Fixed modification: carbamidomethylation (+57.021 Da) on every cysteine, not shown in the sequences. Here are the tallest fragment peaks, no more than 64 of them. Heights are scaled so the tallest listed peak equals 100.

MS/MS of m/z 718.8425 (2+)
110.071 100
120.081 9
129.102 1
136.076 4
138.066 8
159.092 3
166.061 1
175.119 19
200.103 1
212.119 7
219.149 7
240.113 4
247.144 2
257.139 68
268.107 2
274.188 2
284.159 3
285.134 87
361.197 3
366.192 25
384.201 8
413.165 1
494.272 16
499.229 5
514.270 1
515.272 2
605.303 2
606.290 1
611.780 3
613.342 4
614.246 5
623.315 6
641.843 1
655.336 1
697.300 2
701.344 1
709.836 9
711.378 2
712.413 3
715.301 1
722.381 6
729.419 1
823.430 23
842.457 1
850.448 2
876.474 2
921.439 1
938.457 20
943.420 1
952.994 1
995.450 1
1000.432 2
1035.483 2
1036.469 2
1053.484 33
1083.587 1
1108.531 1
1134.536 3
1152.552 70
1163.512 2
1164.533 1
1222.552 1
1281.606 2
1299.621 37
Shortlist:
* HFVDDTVEGYVR (almost certain)
Mods: none
Molecular formula: C64H93N17O21
Mass error: -1.9 ppm
Matched intensity: 88%
Bonds covered: 11 of 11
Taxon: Frankia alni
Precursor neutral mass: 1435.670 Da
Residues whose order the peaks leave open: none
Fragment ions: 110.071 [imm(H)] | 285.134 [b(2)] | 1152.552 [y(10)] | 257.139 [a(2)] | 1299.621 [y(11)] | 1053.484 [y(9)] | 366.192 [b(3)-H2O] | 823.430 [y(7)] | 938.457 [y(8)] | 175.119 [y(1)] | 494.272 [y(4)] | 120.081 [imm(F)] | 709.836 [prec-H2O(2+)] | 384.201 [b(3)] | 219.149 [FV-CO internal] | 623.315 [y(5)] | 722.381 [y(6)] | 499.229 [b(4)] | 136.076 [imm(Y)] | 1134.536 [y(10)-H2O] | 247.144 [FV internal] | 274.188 [y(2)] | 697.300 [b(6)-H2O] | 1000.432 [b(9)] | 605.303 [y(5)-H2O] | 1035.483 [y(9)-H2O] | 1281.606 [y(11)-H2O] | 715.301 [b(6)] | 606.290 [y(5)-NH3] | 921.439 [y(8)-NH3] | 943.420 [b(8)]

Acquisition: The analysed material came from Frankia alni ACN14a. Conditions of this sample: strain: ACN14a. Proteins were cut into peptides with trypsin. The peptides were measured on Q Exactive.